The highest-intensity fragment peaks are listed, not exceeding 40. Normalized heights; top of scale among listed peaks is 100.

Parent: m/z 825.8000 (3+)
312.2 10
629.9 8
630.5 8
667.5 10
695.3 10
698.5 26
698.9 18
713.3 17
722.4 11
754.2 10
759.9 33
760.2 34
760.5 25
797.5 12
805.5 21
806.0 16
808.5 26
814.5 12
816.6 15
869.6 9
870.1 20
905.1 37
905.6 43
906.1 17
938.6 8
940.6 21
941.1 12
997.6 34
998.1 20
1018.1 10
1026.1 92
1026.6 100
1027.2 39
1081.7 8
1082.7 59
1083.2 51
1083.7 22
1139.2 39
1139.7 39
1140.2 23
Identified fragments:
m/z 629.9: y12^2
m/z 698.5: y13^2 +H
m/z 805.5: y15^2 +TL
m/z 869.6: y16^2 +Q
m/z 905.1: y17^2 +A
m/z 940.6: y18^2 +A
m/z 997.6: y19^2 +N
m/z 1026.1: y20^2 +G
m/z 1082.7: y21^2 +L
m/z 722.4: y21^3
m/z 1139.2: y22^2 +L
m/z 760.2: y22^3
m/z 312.2: b3 +VVL
m/z 667.5: b7
Candidate: VVLLGNAAQTLHPLAGQGYNLGLR (highly likely, 90%)
Modifications: none; Molecular formula: C111H183N33O31; Bond coverage: 10 of 23; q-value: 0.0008; Measured neutral mass: 2474.378 Da

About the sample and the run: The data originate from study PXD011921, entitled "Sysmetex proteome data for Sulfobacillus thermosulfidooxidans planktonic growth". Part of a biomining project studying planktonic and biofilm cells of acidophilic bacteria during bioleaching of chalcopyrite, with single and mixed species cultures and different inoculation orders. This dataset covers the proteome of planktonic Sulfobacillus thermosulfidooxidans cells. The protease used was trypsin. The experiment used LTQ Orbitrap Elite as its mass spectrometer. Fragment m/z values are accurate only to about 0.5.